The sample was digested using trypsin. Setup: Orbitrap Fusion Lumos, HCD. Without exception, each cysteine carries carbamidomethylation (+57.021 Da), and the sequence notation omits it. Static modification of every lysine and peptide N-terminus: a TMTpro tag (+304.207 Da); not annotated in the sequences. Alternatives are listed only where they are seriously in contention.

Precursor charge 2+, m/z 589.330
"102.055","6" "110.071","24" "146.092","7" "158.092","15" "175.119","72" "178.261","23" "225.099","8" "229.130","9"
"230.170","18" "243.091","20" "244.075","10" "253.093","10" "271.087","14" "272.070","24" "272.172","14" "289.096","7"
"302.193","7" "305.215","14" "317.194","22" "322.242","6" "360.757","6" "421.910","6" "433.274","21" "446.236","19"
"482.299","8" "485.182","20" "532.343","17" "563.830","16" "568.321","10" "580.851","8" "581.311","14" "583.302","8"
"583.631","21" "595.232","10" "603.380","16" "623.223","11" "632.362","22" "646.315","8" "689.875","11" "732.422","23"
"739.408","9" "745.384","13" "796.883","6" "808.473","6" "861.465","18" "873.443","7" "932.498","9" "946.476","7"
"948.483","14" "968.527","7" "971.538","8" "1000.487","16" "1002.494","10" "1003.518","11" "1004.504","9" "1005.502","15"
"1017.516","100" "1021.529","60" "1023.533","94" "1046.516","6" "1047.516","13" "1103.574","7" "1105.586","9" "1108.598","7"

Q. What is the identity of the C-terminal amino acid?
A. R, arginine.

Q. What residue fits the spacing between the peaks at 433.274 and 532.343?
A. With a residue mass of 99.068, valine (V) matches the gap of 99.069.

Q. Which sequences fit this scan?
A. QVAEEAAR, 99%

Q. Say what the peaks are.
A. 175.119 y1, 317.194 y3, 446.236 y4, 646.315 y6, 745.384 y7, 433.274 b1, 532.343 b2, 603.380 b3, 732.422 b4, 861.465 b5, 932.498 b6, 158.092 y1-NH3, 229.130 y2-NH3, 102.055 E immonium, 305.215 whole tag

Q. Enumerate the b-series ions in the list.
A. b1, b2, b3, b4, b5 and b6.

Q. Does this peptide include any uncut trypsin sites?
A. None were missed.

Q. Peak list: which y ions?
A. y1, y3, y4, y6 and y7.